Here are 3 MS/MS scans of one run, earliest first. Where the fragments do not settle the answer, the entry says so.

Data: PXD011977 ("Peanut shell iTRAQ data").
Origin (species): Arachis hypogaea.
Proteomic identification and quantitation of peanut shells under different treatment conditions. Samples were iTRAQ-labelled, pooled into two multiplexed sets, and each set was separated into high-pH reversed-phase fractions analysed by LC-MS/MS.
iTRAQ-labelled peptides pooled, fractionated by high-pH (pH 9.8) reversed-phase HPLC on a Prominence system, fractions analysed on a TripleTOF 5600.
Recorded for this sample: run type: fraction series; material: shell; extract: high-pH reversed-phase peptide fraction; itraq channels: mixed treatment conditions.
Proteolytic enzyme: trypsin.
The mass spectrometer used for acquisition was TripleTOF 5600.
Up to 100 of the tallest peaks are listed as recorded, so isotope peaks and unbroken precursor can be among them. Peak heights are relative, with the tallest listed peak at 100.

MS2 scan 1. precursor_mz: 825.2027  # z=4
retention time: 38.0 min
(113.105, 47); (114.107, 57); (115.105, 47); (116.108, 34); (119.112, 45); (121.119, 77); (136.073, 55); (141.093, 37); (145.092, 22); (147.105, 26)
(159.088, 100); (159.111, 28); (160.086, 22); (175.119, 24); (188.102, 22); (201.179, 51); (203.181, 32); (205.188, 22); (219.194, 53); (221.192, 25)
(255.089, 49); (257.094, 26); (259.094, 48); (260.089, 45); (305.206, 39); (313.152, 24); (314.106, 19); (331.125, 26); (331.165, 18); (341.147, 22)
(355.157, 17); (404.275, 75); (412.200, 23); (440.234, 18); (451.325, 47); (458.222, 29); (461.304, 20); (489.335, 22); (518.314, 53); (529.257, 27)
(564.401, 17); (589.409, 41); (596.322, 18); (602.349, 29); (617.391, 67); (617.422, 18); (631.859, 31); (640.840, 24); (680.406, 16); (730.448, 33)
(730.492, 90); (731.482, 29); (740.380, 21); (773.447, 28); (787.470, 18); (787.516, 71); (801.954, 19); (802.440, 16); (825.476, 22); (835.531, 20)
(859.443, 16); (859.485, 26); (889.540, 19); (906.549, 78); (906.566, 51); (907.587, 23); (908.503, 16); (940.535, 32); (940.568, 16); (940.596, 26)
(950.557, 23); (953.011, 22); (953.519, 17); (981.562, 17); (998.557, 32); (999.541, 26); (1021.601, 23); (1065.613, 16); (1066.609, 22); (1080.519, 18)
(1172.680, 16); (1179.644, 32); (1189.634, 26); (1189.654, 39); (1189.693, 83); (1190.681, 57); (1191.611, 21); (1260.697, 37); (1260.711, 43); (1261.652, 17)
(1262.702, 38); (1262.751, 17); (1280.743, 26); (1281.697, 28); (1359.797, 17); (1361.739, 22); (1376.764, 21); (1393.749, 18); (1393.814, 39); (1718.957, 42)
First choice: (+304.21)-VGGVIGYDNTLWN(+0.98)GSVVAPADAPMRK(+304.21) picked at isotope +1 (prob. 0.50) / (+304.21)-VGGVIGYDNTLWNGSVVAPADAPMRK(+304.21) picked at isotope +2 (prob. 0.40)
Either deamidation, or the instrument picked a heavier isotope.
Neutral mass: 3296.782 Da (M+1 peak)
Peak identities for the leading candidate: y(1) (451.325) | y(5) (906.549) | y(8) (1189.654) | y(9) (1260.697) | y(10) (1359.797) | y(12)^2 (773.447) | y(13)^2 (801.954) | b(1) (404.275) | b(2) (461.304) | b(3) (518.314) | b(4) (617.391) | b(7) (950.557) | b(9) (1179.644) | b(11) (1393.749) | y(2)-H2O (589.409) | y(5)-NH3 (889.540) | b(11)-NH3 (1376.764) | N(+0.98)GS internal (260.089) | DNT internal (331.125) | immonium Y (136.073) | reporter ion (113.105) | reporter ion (114.107) | reporter ion (115.105) | reporter ion (116.108) | reporter ion (119.112) | reporter ion (121.119)

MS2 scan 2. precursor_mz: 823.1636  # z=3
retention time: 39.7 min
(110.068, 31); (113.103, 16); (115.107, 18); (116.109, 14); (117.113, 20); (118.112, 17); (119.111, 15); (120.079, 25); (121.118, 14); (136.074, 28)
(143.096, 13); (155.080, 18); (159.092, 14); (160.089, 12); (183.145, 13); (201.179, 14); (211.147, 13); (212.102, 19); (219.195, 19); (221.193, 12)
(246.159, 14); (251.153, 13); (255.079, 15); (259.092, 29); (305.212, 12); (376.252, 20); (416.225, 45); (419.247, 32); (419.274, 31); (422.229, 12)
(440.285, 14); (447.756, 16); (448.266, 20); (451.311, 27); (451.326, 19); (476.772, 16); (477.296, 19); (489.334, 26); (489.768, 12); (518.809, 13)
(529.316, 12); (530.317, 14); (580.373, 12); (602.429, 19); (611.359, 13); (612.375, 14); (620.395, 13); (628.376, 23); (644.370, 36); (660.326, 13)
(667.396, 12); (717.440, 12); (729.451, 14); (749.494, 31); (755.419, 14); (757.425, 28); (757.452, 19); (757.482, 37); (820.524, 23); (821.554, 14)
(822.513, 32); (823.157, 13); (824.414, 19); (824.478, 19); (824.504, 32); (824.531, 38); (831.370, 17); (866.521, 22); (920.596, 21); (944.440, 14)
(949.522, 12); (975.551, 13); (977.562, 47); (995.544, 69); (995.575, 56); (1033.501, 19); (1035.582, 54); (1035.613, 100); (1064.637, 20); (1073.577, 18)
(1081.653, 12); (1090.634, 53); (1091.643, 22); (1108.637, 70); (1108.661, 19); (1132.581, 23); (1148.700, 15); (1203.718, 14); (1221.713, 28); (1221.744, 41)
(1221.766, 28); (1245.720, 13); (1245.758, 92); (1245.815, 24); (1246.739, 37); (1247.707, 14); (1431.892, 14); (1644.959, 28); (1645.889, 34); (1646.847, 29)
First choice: (+304.21)-NPQLHTLLPLPNPVVIPGSR picked at isotope +1 (prob. 0.99)
Mods: an iTRAQ 8-plex tag on the N-terminus
Neutral mass: 2466.469 Da (M+1 peak)
Peak identities: y(3)^2 (160.089) | y(4) (416.225) | y(5) (529.316) | y(6) (628.376) | y(10) (1035.582) | y(11) (1148.700) | y(12) (1245.720) | b(1) (419.247) | b(3) (644.370) | b(4) (757.452) | b(5)^2 (447.756) | b(6) (995.544) | b(7) (1108.637) | b(8) (1221.713) | b(8)^2 (611.359) | b(6)-H2O (977.562) | b(6)-NH3^2 (489.768) | b(7)-H2O (1090.634) | b(8)-H2O (1203.718) | a(4) (729.451) | tag ion (305.212) | reporter ion (113.103) | reporter ion (115.107) | reporter ion (116.109) | reporter ion (117.113) | reporter ion (118.112) | reporter ion (119.111) | reporter ion (121.118) | y(5) 13C (530.317) | b(7)-H2O 13C (1091.643)

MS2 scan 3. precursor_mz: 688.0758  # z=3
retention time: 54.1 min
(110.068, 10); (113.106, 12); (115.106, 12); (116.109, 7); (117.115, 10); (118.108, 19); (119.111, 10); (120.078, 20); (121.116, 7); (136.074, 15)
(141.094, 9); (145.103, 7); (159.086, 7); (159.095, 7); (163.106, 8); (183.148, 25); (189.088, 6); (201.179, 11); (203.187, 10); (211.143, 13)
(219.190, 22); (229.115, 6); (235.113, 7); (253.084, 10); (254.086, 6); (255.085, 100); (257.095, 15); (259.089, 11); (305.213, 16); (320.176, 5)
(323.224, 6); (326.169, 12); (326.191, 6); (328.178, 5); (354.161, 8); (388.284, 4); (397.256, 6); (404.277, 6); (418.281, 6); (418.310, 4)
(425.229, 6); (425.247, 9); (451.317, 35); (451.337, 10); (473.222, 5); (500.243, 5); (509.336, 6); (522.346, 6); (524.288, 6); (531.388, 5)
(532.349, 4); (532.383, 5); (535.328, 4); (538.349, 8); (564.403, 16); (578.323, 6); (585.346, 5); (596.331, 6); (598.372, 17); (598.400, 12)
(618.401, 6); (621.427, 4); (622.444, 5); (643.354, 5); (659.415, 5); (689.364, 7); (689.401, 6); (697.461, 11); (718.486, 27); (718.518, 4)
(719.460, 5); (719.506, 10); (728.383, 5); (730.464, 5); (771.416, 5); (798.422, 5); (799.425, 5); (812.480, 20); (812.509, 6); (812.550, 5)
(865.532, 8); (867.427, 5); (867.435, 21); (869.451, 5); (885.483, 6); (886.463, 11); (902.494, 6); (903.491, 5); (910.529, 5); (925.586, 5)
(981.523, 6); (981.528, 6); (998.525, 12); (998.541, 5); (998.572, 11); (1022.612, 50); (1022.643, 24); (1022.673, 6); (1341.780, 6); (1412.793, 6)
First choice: (+304.21)-GFSMASLVVFPGLK(+304.21) picked at isotope +1 (prob. 0.99)
Mods: an iTRAQ 8-plex tag on the N-terminus and an iTRAQ 8-plex tag on K14
Neutral mass: 2061.206 Da (M+1 peak)
Peak identities: y(1) (451.317) | y(2) (564.403) | y(3) (621.427) | y(4) (718.486) | y(5) (865.532) | y(7)^2 (532.349) | b(3) (596.331) | b(5) (798.422) | b(7) (998.525) | y(10)-NH3^2 (659.415) | b(3)-H2O (578.323) | b(6)-H2O (867.435) | tag ion (305.213) | reporter ion (113.106) | reporter ion (115.106) | reporter ion (116.109) | reporter ion (117.115) | reporter ion (118.108) | reporter ion (119.111) | reporter ion (121.116) | b(5) 13C (799.425)